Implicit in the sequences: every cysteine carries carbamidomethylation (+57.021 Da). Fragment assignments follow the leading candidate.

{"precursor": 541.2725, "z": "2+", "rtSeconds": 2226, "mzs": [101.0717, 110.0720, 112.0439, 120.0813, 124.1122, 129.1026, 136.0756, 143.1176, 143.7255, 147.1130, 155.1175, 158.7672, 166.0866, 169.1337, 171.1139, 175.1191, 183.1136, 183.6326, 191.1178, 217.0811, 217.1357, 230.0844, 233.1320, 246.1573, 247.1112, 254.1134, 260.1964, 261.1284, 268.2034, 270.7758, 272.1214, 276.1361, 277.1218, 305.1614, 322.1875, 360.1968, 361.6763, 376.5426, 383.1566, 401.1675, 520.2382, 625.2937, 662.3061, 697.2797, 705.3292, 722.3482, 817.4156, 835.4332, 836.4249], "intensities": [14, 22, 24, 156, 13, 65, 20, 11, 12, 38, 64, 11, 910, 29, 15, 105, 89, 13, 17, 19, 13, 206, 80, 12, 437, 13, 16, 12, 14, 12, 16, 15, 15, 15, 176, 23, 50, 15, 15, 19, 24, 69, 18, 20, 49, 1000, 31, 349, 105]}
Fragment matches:
imm F 120.0813
y1 175.1191
b2-CH4SO 183.1136
internal-SE 217.0811
internal-M(ox)L-CO 233.1320
b2 247.1112
internal-M(ox)L 261.1284
y2-NH3 305.1614
y2 322.1875
b3 360.1968
y6 2+ 361.6763
internal-PSSE 401.1675
y5 625.2937
y6 722.3482
y7-H2O 817.4156
y7 835.4332
Peptide candidates:
1. VM(ox)LPSSEFR - 0.99
Formula: C47H76N12O15S
Monoisotopic mass: 1080.5274 Da
Share of listed intensity explained: 59%
Backbone bonds with an ion: 5 of 8
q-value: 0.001
Precursor neutral mass: 1080.530 Da

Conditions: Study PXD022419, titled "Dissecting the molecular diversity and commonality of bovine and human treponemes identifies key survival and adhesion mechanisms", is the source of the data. The sample: organism: Treponema pedis; material: cell pellet. Enzyme used for proteolysis: trypsin. Mass spectrometer used: Q Exactive.